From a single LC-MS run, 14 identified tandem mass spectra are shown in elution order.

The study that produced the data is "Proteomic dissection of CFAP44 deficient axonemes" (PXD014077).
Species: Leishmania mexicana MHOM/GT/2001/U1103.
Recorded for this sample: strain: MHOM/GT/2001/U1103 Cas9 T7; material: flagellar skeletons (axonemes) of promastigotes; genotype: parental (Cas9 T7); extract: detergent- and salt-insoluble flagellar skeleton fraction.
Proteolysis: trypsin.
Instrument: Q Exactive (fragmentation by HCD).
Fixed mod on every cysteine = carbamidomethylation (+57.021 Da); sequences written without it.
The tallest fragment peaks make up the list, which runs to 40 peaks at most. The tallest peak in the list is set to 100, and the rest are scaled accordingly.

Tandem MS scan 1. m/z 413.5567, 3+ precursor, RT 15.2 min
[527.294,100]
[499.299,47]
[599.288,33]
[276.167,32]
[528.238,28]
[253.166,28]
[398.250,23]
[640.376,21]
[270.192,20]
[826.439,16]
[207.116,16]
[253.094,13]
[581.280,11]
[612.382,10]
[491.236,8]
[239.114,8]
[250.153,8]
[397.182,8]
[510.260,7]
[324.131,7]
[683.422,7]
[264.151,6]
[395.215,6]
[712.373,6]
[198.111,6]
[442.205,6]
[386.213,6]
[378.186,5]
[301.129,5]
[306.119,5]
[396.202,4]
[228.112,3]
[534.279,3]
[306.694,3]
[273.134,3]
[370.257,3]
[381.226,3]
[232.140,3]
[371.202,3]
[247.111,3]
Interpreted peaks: 276.167 -> y2 +TR | 207.116 -> y3^2 +H | 599.288 -> y5 +AD | 712.373 -> y6 +L | 270.192 -> b2 +LR | 398.250 -> b3 +Q | 527.294 -> b4 +E | 264.151 -> b4^2 | 640.376 -> b5 +L | 826.439 -> b7 +AD | 395.215 -> y3-H2O | 396.202 -> y3-NH3 | 198.111 -> y3-H2O^2 | 581.280 -> y5-H2O | 253.166 -> b2-NH3 | 381.226 -> b3-NH3 | 370.257 -> a3 | 499.299 -> a4 | 612.382 -> a5 | 239.114 -> HT internal | 253.094 -> DH internal | 324.131 -> ADH internal
Suggested sequence: LRQELADHTR (confident, 99%)
Mass error: -3.6 ppm
Protein: Uncharacterized protein (LMXM_34_0200, E9B5Q8)
Observed mass: 1237.648 Da

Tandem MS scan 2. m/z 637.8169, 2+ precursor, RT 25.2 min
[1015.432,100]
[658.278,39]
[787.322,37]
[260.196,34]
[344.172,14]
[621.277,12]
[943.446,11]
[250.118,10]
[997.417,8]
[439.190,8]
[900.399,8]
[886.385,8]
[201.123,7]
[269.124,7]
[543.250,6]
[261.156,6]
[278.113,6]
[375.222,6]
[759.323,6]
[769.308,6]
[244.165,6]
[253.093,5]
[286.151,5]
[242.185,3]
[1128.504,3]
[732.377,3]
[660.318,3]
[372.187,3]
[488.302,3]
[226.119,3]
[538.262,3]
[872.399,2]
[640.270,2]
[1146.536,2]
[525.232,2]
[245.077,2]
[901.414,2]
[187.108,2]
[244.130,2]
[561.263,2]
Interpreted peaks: 260.196 -> y2 +LK | 375.222 -> y3 +D | 488.302 -> y4 +L | 732.377 -> y6 +DE | 286.151 -> b2 +ER | 543.250 -> b4 +QE | 658.278 -> b5 +D | 787.322 -> b6 +E | 900.399 -> b7 +L | 1015.432 -> b8 +D | 1128.504 -> b9 +L | 242.185 -> y2-H2O | 269.124 -> b2-NH3 | 640.270 -> b5-H2O | 769.308 -> b6-H2O | 997.417 -> b8-H2O | 759.323 -> a6 | 245.077 -> ED internal
Suggested sequence: ERQEDELDLK (confident, 99%)
Mass error: +3.3 ppm
Protein: Uncharacterized protein (LMXM_08_29_1240, E9ALU9)
Observed mass: 1273.619 Da

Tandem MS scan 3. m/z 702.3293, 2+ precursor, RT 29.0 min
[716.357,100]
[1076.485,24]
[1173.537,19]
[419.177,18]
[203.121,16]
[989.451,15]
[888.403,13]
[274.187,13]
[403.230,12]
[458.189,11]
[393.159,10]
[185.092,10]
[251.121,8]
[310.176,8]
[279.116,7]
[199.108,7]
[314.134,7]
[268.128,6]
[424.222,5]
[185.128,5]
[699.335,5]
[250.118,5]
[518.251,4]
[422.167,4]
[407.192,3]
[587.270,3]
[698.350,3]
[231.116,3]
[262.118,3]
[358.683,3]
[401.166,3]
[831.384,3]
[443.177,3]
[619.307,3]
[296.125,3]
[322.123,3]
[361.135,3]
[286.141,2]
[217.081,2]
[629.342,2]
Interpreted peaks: 274.187 -> y2 +VR | 403.230 -> y3 +E | 518.251 -> y4 +D | 619.307 -> y5 +T | 716.357 -> y6 +P | 358.683 -> y6^2 | 831.384 -> y7 +D | 888.403 -> y8 +G | 989.451 -> y9 +T | 1076.485 -> y10 +S | 1173.537 -> y11 +P | 587.270 -> y11^2 | 231.116 -> b2 +VM | 698.350 -> y6-H2O | 699.335 -> y6-NH3 | 407.192 -> y7-H2O^2 | 203.121 -> a2 | 185.092 -> PS internal | 199.108 -> PT internal | 217.081 -> TD internal | 268.128 -> PST-H2O internal | 286.141 -> PST internal | 296.125 -> DPT-H2O internal | 314.134 -> DPT internal | 361.135 -> STGD internal | 443.177 -> PTDE internal | 458.189 -> PSTGD internal
Suggested sequence: VMPSTGDPTDEVR (confident, 99%)
Mass error: +3.0 ppm
Protein: Nuclear pore protein (LMXM_36_2510, E9AT28)
Observed mass: 1402.644 Da

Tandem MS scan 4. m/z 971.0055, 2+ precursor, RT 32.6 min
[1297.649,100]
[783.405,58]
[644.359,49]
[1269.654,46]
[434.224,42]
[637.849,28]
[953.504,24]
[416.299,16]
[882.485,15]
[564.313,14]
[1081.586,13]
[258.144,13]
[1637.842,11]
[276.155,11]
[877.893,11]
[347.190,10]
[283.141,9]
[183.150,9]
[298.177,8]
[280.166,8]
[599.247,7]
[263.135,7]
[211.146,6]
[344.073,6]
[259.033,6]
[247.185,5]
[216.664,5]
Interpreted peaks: 276.155 -> y2 +EK | 347.190 -> y3 +A | 434.224 -> y4 +S | 644.359 -> y6 +PL | 783.405 -> b7 | 882.485 -> b8 +V | 953.504 -> b9 +A | 1081.586 -> b10 +Q | 1297.649 -> b12 +SE | 258.144 -> y2-H2O | 1269.654 -> a12 | 183.150 -> PL-CO internal | 211.146 -> PL internal | 280.166 -> PLS-H2O internal | 298.177 -> PLS internal
Suggested sequence: VRLNNADVAQSEPLSAEK (fairly confident, 90%)
Mass error: +0.1 ppm
Protein: Uncharacterized protein (LMXM_07_0220, E9AL32)
Observed mass: 1939.996 Da

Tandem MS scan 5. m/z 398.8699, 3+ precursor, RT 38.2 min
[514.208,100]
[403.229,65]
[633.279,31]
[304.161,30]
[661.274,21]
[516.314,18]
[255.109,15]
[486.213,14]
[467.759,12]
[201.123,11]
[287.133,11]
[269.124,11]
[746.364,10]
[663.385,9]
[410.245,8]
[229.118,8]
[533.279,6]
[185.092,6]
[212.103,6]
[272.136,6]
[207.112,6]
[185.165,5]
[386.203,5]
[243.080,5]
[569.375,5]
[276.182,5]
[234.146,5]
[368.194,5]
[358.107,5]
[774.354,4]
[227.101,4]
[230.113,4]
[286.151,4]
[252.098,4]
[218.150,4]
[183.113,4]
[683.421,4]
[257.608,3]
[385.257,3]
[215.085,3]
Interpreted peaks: 304.161 -> y2 +ER | 403.229 -> y3 +V | 516.314 -> y4 +L | 663.385 -> y5 +F | 410.245 -> y6^2 +R | 467.759 -> y7^2 +D | 533.279 -> y8^2 +M | 286.151 -> y2-H2O | 287.133 -> y2-NH3 | 386.203 -> y3-NH3 | 243.080 -> b2-H2O | 358.107 -> b3-H2O | 514.208 -> b4-H2O | 257.608 -> b4-H2O^2 | 661.274 -> b5-H2O | 774.354 -> b6-H2O | 201.123 -> VE-CO internal | 229.118 -> VE internal | 272.136 -> DR internal
Suggested sequence: EMDRFLVER (confident, 99%)
Mass error: +1.3 ppm
Protein: Protein kinase domain-containing protein (LMXM_18_0270, E9ARG4)
Observed mass: 1193.588 Da

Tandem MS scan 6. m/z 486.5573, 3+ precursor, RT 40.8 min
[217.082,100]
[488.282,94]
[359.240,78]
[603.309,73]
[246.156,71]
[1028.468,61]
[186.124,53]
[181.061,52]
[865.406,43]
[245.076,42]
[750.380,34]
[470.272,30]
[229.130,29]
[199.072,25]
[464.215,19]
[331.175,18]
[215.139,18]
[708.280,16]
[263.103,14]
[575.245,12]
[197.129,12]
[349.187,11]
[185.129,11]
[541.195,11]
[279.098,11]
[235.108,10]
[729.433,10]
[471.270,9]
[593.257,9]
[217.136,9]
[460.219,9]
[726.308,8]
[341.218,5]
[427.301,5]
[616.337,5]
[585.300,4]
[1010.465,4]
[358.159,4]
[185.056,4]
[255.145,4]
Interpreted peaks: 246.156 -> y2 +AR | 359.240 -> y3 +I | 488.282 -> y4 +E | 603.309 -> y5 +D | 750.380 -> y6 +F | 865.406 -> y7 +D | 1028.468 -> y8 +Y | 245.076 -> b2 +DE | 593.257 -> b5 +GKY | 708.280 -> b6 +D | 229.130 -> y2-NH3 | 470.272 -> y4-H2O | 585.300 -> y5-H2O | 1010.465 -> y8-H2O | 575.245 -> b5-H2O | 217.082 -> a2 | 185.129 -> IA internal | 186.124 -> GK internal | 235.108 -> DF-CO internal | 263.103 -> DF internal | 279.098 -> YD internal | 349.187 -> GKY internal | 358.159 -> DEI internal | 464.215 -> GKYD internal | 541.195 -> YDFD internal
Suggested sequence: DEGKYDFDEIAR (confident, 99%)
Mass error: +2.1 ppm
Protein: Uncharacterized protein (LMXM_08_1100, E9AMI0)
Observed mass: 1456.650 Da

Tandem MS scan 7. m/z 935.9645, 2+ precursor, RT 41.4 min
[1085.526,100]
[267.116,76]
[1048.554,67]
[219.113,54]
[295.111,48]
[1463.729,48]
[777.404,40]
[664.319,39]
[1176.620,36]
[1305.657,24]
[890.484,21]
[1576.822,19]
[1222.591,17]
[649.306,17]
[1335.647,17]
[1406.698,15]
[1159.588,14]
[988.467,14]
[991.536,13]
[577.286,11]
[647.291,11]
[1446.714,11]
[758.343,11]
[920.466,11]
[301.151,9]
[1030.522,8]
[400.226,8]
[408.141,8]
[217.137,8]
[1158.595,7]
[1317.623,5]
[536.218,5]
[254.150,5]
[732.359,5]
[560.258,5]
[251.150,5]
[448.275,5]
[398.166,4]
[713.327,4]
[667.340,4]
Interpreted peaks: 577.286 -> y4 | 664.319 -> y5 +S | 777.404 -> y6 +L | 890.484 -> y7 +I | 991.536 -> y8 +T | 1048.554 -> y9 +G | 1176.620 -> y10 +Q | 1305.657 -> y11 +E | 1406.698 -> y12 +T | 1463.729 -> y13 +G | 732.359 -> y13^2 | 1576.822 -> y14 +I | 295.111 -> b2 +YM | 400.226 -> y3-NH3 | 560.258 -> y4-NH3 | 647.291 -> y5-NH3 | 1158.595 -> y10-H2O | 1159.588 -> y10-NH3 | 1446.714 -> y13-NH3 | 267.116 -> a2
Suggested sequence: YMIGTEQGTILSCNRK (confident, 99%)
Mass error: +3.6 ppm
Protein: Dynein (LMXM_31_1060, E9B2N1)
Observed mass: 1869.914 Da
Another precursor seems to contribute: YEDAGLHPGYTYSLER [z=2] - 408.141 -> b3 | 667.340 -> y5 | 988.467 -> y8 | 1085.526 -> y9 | 1222.591 -> y10

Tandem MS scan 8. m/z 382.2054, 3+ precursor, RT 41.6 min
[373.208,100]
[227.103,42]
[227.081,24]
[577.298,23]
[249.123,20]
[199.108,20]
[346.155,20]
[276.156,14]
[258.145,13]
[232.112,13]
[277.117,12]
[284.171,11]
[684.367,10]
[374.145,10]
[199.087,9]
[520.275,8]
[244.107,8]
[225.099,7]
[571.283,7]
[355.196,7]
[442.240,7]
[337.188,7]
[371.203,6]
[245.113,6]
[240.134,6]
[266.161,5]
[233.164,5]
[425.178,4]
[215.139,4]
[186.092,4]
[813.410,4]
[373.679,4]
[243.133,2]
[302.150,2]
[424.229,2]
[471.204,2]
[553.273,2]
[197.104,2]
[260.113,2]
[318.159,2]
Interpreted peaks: 284.171 -> y2 +HK | 371.203 -> y3 +S | 442.240 -> y4 +A | 571.283 -> y5 +E | 684.367 -> y6 +L | 813.410 -> y7 +E | 266.161 -> y2-H2O | 424.229 -> y4-H2O | 553.273 -> y5-H2O
Suggested sequence: ALFELEASHK (fairly confident, 90%)
Mass error: +1.7 ppm
Protein: 40S ribosomal protein S7 (LMXM_01_0410, E9AJC9)
Observed mass: 1143.594 Da

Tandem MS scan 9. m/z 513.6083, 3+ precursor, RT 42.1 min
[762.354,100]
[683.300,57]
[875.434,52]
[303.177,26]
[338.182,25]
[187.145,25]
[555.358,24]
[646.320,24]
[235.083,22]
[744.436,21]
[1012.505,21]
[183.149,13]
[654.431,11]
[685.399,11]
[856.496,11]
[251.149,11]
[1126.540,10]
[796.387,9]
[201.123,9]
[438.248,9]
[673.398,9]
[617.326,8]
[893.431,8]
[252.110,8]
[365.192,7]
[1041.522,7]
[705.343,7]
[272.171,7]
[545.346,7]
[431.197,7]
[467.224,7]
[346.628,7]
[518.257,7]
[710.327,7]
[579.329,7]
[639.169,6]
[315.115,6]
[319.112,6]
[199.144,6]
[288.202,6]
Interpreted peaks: 303.177 -> y2 +QR | 762.354 -> y6 | 875.434 -> y7 +L | 1012.505 -> y8 +H | 1126.540 -> y9 +N | 199.144 -> b2 +VV | 365.192 -> LNH internal
Suggested sequence: VVTLNHLGCLEQR (confident, 99%)
Mass error: -0.3 ppm
Protein: Uncharacterized protein (LMXM_21_1110, E9AV95)
Observed mass: 1537.803 Da

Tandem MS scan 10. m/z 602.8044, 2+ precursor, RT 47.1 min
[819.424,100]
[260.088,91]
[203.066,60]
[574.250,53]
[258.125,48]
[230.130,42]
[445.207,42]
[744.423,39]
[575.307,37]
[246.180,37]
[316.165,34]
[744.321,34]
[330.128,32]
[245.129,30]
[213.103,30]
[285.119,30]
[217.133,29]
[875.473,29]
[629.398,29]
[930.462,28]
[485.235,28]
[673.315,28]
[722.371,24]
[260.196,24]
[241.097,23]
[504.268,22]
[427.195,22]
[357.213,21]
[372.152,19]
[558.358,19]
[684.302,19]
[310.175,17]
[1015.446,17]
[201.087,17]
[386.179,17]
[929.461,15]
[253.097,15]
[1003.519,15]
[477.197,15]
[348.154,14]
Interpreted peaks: 246.180 -> y2 +VK | 504.268 -> y4 +EE | 575.307 -> y5 +A | 722.371 -> y6 +F | 819.424 -> y7 +P | 258.125 -> b2 +WA | 386.179 -> b3 +Q | 357.213 -> y3-H2O | 929.461 -> y8-H2O | 930.462 -> y8-NH3 | 684.302 -> b6-NH3 | 230.130 -> a2 | 316.165 -> PFA internal | 330.128 -> AEE internal | 348.154 -> FAE internal | 445.207 -> PFAE internal | 477.197 -> FAEE internal | 574.250 -> PFAEE internal | 673.315 -> PFAEEV internal
Suggested sequence: WAQPFAEEVK (confident, 99%)
Mass error: +1.5 ppm
Protein: Dynein heavy chain (LMXM_33_3880, E9B5I1)
Observed mass: 1203.594 Da

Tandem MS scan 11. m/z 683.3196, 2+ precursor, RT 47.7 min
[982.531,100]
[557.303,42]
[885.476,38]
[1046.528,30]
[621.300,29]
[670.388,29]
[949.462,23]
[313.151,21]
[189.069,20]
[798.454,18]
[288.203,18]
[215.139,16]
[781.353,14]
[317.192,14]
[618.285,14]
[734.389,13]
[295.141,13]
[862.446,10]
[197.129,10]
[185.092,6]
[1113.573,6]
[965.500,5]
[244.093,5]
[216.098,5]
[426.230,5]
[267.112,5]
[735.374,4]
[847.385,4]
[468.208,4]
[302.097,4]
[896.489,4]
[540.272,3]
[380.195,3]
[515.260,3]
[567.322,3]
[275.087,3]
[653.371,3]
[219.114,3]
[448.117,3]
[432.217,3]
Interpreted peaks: 288.203 -> y2 +LR | 621.300 -> y5 +GM[+15.9949]E | 734.389 -> y6 +I | 862.446 -> y7 +Q | 949.462 -> y8 +S | 1046.528 -> y9 +P | 189.069 -> b2 +GM | 557.303 -> y5-CH4SO | 670.388 -> y6-CH4SO | 885.476 -> y8-CH4SO | 982.531 -> y9-CH4SO | 515.260 -> y9-NH3^2 | 1113.573 -> y10-CH4SO | 302.097 -> b3-H2O | 295.141 -> PSQ-H2O internal | 313.151 -> PSQ internal
Suggested sequence: GMMPSQIGM[+15.9949]ELR (confident, 99%)
Mass error: -0.3 ppm
Protein: Putative 40S ribosomal protein S13 (LMXM_19_0390, E9ARZ1)
Observed mass: 1364.625 Da

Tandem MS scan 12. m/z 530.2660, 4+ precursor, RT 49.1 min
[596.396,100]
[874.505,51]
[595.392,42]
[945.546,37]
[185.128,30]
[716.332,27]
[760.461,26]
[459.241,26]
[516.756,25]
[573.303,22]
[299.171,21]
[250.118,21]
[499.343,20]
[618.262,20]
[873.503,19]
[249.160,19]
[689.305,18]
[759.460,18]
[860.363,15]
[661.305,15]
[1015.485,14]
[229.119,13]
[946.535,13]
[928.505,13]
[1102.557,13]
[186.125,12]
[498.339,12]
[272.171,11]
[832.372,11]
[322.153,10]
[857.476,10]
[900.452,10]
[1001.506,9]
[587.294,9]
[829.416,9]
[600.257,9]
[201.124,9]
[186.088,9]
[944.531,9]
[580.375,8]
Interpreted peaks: 459.241 -> y8^2 | 516.756 -> y9^2 +D | 573.303 -> y10^2 +I | 618.262 -> b5 | 689.305 -> b6 +A | 860.363 -> b8 +NG | 716.332 -> y6-NH3 | 829.416 -> y7-NH3 | 900.452 -> y8-NH3 | 1015.485 -> y9-NH3 | 600.257 -> b5-H2O | 661.305 -> a6 | 832.372 -> a8
Suggested sequence: QRMDSANGLIDALSGERER (fairly confident, 90%)
Mass error: +3.1 ppm
Protein: Dynein heavy chain, cytoplasmic (LMXM_25_0980, E9AXH6)
Observed mass: 2117.035 Da

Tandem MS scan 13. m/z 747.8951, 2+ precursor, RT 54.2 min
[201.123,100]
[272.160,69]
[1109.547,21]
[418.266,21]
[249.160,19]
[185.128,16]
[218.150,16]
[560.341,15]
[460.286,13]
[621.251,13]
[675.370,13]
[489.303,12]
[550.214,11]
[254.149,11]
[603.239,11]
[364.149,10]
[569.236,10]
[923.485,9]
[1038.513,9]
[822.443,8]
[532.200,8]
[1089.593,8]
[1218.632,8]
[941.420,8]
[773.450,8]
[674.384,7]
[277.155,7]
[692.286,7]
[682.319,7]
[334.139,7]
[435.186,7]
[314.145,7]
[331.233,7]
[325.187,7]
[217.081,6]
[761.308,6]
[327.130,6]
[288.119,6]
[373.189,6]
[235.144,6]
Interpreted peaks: 460.286 -> y4 | 674.384 -> y6 +VD | 773.450 -> y7 +V | 1089.593 -> y10 +STQ | 1218.632 -> y11 +E | 277.155 -> b2 +YL | 249.160 -> a2
Suggested sequence: YLESTQVVDALTR (fairly confident, 90%)
Mass error: +2.1 ppm
Protein: c-Myc-binding protein (LMXM_34_5260, E9B752)
Observed mass: 1493.776 Da
Another precursor seems to contribute: TVAIADTFDAASIAK [z=2] - 201.123 -> b2 | 218.150 -> y2 | 272.160 -> b3 | 331.233 -> y3 | 418.266 -> y4 | 489.303 -> y5 | 560.341 -> y6 | 675.370 -> y7 | 923.485 -> y9 | 1038.513 -> y10 | 1109.547 -> y11

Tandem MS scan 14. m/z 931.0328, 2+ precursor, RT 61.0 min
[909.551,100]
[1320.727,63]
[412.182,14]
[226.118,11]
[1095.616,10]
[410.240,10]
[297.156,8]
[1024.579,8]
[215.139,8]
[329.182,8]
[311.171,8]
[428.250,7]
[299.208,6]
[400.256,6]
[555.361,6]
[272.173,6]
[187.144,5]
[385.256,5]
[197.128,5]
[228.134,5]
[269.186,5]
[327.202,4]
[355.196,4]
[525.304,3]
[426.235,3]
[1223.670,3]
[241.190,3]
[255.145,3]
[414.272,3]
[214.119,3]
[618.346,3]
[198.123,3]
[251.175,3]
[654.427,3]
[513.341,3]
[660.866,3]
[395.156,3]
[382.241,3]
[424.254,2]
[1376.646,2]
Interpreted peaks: 272.173 -> y2 +PR | 385.256 -> y3 +L | 555.361 -> y5 +AV | 654.427 -> y6 +V | 909.551 -> y9 +PSA | 1024.579 -> y10 +D | 1095.616 -> y11 +A | 1223.670 -> y12 +Q | 1320.727 -> y13 +P | 660.866 -> y13^2 | 215.139 -> b2 +IT | 255.145 -> y2-NH3 | 197.128 -> b2-H2O | 424.254 -> b5-H2O | 187.144 -> a2 | 198.123 -> PQ-CO internal | 214.119 -> GGV internal | 226.118 -> PQ internal | 228.134 -> LGG internal | 297.156 -> PQA internal | 311.171 -> GGVP internal | 327.202 -> LGGV internal | 329.182 -> TLGG internal | 355.196 -> PSAV internal | 412.182 -> PQAD internal | 426.235 -> PSAVA internal | 525.304 -> PSAVAV internal
Suggested sequence: ITLGGVPQADPSAVAVLPR (confident, 99%)
Mass error: +2.2 ppm
Protein: Uncharacterized protein (LMXM_29_1900, E9B0W1)
Observed mass: 1860.051 Da